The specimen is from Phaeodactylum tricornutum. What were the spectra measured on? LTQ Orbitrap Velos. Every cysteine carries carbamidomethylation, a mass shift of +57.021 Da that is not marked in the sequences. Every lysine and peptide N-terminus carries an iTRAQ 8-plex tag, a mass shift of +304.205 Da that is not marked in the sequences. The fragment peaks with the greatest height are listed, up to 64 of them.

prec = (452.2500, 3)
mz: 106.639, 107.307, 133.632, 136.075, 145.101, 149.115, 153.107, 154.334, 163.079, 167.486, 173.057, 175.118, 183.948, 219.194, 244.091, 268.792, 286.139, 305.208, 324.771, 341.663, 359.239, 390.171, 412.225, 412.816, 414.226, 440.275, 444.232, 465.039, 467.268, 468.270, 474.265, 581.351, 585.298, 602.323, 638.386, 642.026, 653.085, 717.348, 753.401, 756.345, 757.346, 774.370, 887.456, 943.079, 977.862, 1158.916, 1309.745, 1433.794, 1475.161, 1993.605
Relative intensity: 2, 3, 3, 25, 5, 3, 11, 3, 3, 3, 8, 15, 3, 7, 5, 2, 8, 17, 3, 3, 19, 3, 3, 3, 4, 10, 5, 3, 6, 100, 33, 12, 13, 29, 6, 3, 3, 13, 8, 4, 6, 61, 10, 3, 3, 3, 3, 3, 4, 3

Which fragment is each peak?
y1 175.118; y3 359.239; y4 474.265; y5 602.323; y6 717.348; y7 774.370; y8 887.456; y8 2+ 444.232; b1 468.270; b2 581.351; b3 638.386; b4 753.401; y5-NH3 585.298; y7-NH3 757.346; a1 440.275; int(GD) 173.057; int(DQ) 244.091; int(LGD) 286.139; Y immonium 136.075; intact tag 305.208

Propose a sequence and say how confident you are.
YLGDQDAIR
Reliability: 0.90